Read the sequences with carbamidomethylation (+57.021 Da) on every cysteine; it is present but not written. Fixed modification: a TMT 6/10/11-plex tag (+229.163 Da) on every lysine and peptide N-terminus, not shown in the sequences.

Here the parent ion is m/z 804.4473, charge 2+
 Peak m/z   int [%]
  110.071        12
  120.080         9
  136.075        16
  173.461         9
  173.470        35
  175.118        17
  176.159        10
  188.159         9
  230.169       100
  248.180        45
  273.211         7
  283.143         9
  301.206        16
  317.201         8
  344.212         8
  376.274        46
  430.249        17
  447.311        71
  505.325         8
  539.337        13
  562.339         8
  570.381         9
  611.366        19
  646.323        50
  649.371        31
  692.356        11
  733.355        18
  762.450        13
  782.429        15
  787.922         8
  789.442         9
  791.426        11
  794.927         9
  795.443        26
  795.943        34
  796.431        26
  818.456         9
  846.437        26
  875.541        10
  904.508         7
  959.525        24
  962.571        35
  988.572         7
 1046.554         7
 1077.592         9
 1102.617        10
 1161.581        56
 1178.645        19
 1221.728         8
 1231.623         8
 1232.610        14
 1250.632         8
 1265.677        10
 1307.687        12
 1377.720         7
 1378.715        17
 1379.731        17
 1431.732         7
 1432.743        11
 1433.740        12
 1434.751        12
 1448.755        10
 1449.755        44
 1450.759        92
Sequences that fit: {"AETDSLLSDAK": "99%"}
Formula: C63[13C]8H120N14[15N]2O25
Share of listed intensity explained: 51%
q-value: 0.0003
From protein: HTH myb-type domain-containing protein (CTHT_0006580, G0RYG2)
Protein positions: 312-322
Order not fixed by the main ion series: none
Assigned peaks:
230.169,intact tag
447.311,y2
1161.581,b9
646.323,b4
376.274,y1
962.571,y7
795.943,prec-H2O++ isotope
649.371,y4
795.443,prec-H2O++
846.437,b6
959.525,b7
1178.645,y9
733.355,b5
430.249,b2
301.206,b1
1232.610,b10
762.450,y5
1307.687,y10
875.541,y6
1077.592,y8
562.339,y3
273.211,a1
1046.554,b8

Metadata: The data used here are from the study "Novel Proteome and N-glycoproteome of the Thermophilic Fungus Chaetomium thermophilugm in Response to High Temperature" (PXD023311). Material from Thermochaetoides thermophila was analysed. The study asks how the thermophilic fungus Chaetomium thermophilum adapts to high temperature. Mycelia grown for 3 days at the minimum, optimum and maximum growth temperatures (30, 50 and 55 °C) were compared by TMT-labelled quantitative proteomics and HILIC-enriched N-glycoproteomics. Sample conditions: strain: CGMCC 3.17990; material: mycelium; medium: CCM medium; time: 3 days growth; temperature: 30, 50 and 55 °C mixed in one TMT set; fraction: 6. Digest: trypsin. Tandem mass spectra were obtained on Q Exactive Plus by means of HCD fragmentation.